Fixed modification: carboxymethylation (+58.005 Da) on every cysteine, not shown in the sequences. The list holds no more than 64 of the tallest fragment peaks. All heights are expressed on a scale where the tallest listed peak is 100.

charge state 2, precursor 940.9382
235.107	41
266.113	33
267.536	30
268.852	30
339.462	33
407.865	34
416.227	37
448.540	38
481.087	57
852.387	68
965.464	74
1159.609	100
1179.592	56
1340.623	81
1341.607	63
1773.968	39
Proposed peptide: DPASGICTLLYDSAPSGR
Reliability: high
Close rivals: none close
Modifications: only the fixed ones; Formula: C79H125N21O30S; Theoretical neutral mass: 1879.8622 Da; Precursor mass error: -0.2 ppm; Intensity explained: 43%; Backbone bonds with an ion: 5 of 17; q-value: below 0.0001; Order taken from the database: D1-I6, T8-L9, Y11-A14, P15-R18
Matched peaks:
- 266.113: b3-H2O
- 416.227: y4
- 852.387: y8
- 965.464: y9
- 1179.592: y11
- 1340.623: y12

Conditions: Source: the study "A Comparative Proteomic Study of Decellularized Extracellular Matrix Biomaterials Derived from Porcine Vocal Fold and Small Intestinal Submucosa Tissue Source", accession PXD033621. Organism(s): Sus scrofa. Protease for the digest: trypsin. MS used: Orbitrap Fusion.